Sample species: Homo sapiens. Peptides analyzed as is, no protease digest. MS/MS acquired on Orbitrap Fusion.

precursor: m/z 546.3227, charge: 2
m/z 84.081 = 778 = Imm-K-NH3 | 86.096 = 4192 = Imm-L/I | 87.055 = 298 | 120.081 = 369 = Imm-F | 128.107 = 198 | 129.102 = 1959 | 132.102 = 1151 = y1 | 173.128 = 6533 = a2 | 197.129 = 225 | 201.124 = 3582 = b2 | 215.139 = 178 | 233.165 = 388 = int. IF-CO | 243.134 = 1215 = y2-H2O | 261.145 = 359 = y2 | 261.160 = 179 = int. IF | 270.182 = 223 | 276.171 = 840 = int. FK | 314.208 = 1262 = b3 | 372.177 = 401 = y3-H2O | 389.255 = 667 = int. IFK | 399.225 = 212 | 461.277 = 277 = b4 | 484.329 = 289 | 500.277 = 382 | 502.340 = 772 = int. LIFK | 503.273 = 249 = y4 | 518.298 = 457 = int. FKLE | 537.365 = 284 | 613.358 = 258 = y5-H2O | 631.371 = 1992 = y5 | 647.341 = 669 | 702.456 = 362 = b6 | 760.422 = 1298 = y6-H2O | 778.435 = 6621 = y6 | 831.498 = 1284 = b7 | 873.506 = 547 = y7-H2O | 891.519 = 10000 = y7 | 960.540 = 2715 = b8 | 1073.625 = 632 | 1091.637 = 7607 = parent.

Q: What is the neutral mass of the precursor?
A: Computed: 1090.631 Da. Method: (m/z − 1.00728) × 2.

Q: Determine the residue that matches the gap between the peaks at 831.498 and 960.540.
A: For a gap of 129.042, the match is glutamate (E), with residue mass 129.043.

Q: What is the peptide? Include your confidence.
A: SLIFKLEEL
Certainty: confident
Next best: none

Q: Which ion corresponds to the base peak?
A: Assignment for m/z 891.519: y7, i.e. the last 7 residues (IFKLEEL), charge 1+.

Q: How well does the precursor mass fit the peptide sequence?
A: We calculate m/z 546.3210, so the error is +3.1 ppm.